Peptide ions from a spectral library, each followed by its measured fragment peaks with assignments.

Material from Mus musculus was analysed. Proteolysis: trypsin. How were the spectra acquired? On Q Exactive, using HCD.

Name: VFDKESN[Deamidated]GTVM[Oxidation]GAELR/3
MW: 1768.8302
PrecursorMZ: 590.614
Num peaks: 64
129.102 44
130.086 13
143.081 13
147.112 36
155.081 8
166.086 8
172.132 7
173.091 22
175.118 23 y1
199.107 10
201.086 16
204.094 22
204.114 17
204.563 30
204.574 46
204.587 10
219.148 31 a2
226.118 50
240.133 20 internal-GTV-H2O
244.128 55
247.143 8 b2
258.144 61 internal-GTV
269.160 19
272.123 7
276.155 70
287.170 7
288.202 31 y2
297.154 65
302.133 25
302.879 13
314.672 18 y6-CH4SO++
315.164 38
328.149 7
346.672 9 y6++
347.191 69
355.159 20 internal-DKE-H2O
373.170 21 internal-DKE
381.176 11
398.203 12
399.186 11
416.212 11
417.244 12 y3
426.197 38
430.228 13
444.207 36
448.239 75
488.280 13 y4
516.753 18
519.277 13
545.303 100 y5
555.287 7
572.302 55
601.313 12
619.307 8 b5
628.339 75 y6-CH4SO
692.337 71 y6
715.284 8
727.408 10 y7-CH4SO
733.293 7
786.362 7
791.406 7 y7
821.367 7 b7
961.421 18 b9-H2O
979.430 14 b9
Probability: 0.95